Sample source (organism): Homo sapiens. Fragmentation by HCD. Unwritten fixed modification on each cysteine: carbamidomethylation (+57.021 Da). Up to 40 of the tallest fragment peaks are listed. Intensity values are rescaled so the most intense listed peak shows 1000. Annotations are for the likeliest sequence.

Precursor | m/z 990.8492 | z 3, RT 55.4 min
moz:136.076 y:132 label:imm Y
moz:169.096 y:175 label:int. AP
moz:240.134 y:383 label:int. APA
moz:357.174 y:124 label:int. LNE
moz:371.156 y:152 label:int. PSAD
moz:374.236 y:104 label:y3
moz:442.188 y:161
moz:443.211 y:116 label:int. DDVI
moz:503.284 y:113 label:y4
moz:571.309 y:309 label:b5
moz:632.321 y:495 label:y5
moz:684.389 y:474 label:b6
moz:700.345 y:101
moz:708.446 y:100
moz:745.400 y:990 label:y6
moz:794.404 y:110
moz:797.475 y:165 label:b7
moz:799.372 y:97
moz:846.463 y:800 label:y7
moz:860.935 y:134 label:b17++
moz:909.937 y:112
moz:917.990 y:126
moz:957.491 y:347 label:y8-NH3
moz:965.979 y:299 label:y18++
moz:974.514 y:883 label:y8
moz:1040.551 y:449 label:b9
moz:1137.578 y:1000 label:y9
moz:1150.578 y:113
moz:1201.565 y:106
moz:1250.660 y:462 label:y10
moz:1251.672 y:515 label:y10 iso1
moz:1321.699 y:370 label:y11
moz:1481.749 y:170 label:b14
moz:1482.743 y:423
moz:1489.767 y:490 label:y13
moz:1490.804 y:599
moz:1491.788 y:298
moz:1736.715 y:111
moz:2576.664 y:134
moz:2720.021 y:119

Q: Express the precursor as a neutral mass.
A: M = (m/z − 1.00728) × 3 = 2969.526 Da.

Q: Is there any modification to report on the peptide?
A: No, none.

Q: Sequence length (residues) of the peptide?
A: The peptide has 27 residues.

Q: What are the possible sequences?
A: IKDDVILNEPSADAPAALYQTIEENIK
P(correct): 0.99

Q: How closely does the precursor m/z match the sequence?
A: The m/z calculates to 990.8484, so the error is +0.8 ppm.

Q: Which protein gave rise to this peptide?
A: Integral membrane protein 2B (ITM2B, Q9Y287), residues 94 to 120.

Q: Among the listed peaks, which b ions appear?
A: b5, b6, b7, b9, b14 and b17.

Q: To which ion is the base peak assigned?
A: m/z 1137.578 is identified as y9, representing the last 9 residues (YQTIEENIK), charge 1+.